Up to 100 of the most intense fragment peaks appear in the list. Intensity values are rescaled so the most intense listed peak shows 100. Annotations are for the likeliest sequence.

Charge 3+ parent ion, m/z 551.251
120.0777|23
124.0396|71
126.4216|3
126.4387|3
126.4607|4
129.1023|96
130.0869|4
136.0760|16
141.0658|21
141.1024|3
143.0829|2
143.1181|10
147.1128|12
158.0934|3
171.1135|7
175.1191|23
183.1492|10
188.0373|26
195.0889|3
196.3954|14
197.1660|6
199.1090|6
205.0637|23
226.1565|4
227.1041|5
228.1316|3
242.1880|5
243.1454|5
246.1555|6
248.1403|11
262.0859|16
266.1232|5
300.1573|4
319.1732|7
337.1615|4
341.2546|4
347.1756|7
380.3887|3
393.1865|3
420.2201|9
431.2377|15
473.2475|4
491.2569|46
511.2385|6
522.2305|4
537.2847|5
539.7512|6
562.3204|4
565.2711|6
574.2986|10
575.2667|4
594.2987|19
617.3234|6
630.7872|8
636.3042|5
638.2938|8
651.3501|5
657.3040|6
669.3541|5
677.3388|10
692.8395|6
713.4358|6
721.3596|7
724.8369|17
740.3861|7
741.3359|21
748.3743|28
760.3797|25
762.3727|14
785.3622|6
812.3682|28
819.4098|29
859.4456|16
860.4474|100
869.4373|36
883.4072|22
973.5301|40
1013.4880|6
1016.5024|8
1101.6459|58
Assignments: 819.4098 y8-CH4SO, 812.3682 y7, 748.3743 y7-CH4SO, 175.1191 y1, 205.0637 b2, 883.4072 y8, 141.0658 b2-CH4SO, 741.3359 y6, 594.2987 y5, 262.0859 b3, 136.0760 Y immonium, 431.2377 y4, 677.3388 y6-CH4SO, 1013.4880 y10-CH4SO, 246.1555 y2, 158.0934 y1-NH3
Proposed sequence: GM(+15.99)GLEAGHAAM(+15.99)YGQAR
Confidence: confident, 99%
Modifications: oxidation on M2 and oxidation on M11
Explained intensity: 25%
Backbone bonds with an ion: 9 of 15
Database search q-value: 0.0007
From protein: NAD(+) diphosphatase (SMACR_06704, A0A8S8ZWD5)
Residues: 218-233
Taxon: Sordaria macrospora
Observed mass: 1650.731 Da
Apparently also in the isolation window: KPPATSSAEFM(+15.99)ATGSR, charge 3, m/z 551.94; its peaks: 226.1565 b2, 319.1732 y3, 420.2201 y4, 491.2569 y5, 638.2938 y6, 669.3541 b7, 785.3622 y7, 869.4373 b9, 1016.5024 b10

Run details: The specimen is from Sordaria macrospora. The sample: strain: R19027 (wild type); genotype: wild type; genome: PRJNA391581; material: mycelium; time: 7 days; medium: BMM liquid medium; method: trypsin digestion, pH 8. The enzyme used for digestion was trypsin.